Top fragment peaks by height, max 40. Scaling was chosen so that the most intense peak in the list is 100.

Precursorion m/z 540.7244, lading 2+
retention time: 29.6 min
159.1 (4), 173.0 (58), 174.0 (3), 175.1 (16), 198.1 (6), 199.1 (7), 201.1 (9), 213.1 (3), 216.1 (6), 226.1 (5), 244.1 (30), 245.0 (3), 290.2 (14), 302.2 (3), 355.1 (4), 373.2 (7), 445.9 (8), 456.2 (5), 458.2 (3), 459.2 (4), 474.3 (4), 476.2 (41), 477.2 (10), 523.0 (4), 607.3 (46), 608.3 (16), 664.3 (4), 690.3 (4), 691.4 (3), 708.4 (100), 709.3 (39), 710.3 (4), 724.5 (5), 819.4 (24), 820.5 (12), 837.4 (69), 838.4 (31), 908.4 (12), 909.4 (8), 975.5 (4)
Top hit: DGAETMWDR
P(correct): 99%
PTMs: none
Elemental formula: C44H65N13O17S
Calculated monoisotopic mass: 1079.4342 Da
Explained intensity: 90%
Cleavages seen: 7 of 8
Observed mass: 1079.434 Da
Order not shown by the fragments: D1-G2
Fragment annotation: immonium W (159.1), b2 (173.0), y1 (175.1), a3 (216.1), b3-H2O (226.1), b3 (244.1), y2 (290.2), b4-H2O (355.1), b4 (373.2), y7-H2O^2 (445.9), b5-H2O (456.2), y3-H2O (458.2), y3-NH3 (459.2), y3 (476.2), y3+i (477.2), y4 (607.3), y4+i (608.3), y5-H2O (690.3), y5 (708.4), y5+i (709.3), y6-H2O (819.4), y6-H2O+i (820.5), y6 (837.4), y6+i (838.4), y7 (908.4), y7+i (909.4)

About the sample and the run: Sample details: organism: enrichment culture (Acetobacterium wieringae and Comamonas sp.); material: cells; medium: H2/bicarbonate minimal medium; treatment: no isoprene; time: 10 days. Proteolytic enzyme: trypsin. MS instrument: Orbitrap Fusion Lumos | fragmentation: HCD. Expect fragment mass errors of up to 0.5 m/z.